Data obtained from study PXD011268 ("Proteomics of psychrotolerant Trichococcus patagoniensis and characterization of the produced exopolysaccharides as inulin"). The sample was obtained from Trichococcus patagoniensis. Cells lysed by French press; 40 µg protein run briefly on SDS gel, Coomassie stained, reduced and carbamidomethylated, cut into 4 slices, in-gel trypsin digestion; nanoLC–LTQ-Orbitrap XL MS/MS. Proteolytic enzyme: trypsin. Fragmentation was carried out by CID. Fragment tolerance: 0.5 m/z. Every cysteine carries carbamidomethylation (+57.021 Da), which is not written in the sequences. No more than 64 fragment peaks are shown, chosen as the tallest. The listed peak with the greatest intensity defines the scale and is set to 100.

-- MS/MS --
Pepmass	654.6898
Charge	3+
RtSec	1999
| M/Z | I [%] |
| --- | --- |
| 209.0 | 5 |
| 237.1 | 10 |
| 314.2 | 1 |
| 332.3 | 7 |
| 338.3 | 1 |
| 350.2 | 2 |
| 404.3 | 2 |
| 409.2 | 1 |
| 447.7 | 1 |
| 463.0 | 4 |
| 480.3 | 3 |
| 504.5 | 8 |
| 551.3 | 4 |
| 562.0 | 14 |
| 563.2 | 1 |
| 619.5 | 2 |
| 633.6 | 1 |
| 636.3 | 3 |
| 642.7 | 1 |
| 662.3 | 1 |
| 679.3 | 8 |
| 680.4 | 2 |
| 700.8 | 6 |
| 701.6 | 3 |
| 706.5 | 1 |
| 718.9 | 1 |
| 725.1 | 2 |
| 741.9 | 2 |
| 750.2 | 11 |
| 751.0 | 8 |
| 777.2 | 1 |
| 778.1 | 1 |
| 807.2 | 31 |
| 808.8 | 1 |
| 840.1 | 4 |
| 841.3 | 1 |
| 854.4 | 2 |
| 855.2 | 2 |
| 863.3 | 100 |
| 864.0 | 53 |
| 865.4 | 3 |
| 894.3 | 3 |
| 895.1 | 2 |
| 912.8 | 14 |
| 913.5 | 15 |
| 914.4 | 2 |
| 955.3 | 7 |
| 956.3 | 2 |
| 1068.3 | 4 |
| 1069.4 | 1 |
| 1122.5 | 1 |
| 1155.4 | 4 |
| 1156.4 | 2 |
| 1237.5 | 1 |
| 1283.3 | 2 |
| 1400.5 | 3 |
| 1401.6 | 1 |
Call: HVLIVYDDLSKQAAAYR
Confidence: very strong
Mods: none | Mass error: +5.4 ppm | Bonds covered: 11 of 16 | Neutral mass: 1961.048 Da | Residues whose order the peaks leave open: A13-R17
Peak annotations: 863.3 = y15 2+, 807.2 = y7, 913.5 = y16 2+, 562.0 = y10 2+ or b5, 750.2 = y13 2+, 237.1 = b2, 679.3 = y6, 504.5 = y9 2+, 955.3 = b8, 700.8 = y12 2+, 209.0 = a2, 1068.3 = b9, 840.1 = b7, 551.3 = y5, 1155.4 = b10, 1400.5 = y12, 956.3 = b8 M+1, 619.5 = y11 2+, 854.4 = y15-H2O 2+, 680.4 = y6 M+1, 1156.4 = b10 M+1, 1069.4 = b9 M+1, 1401.6 = y12 M+1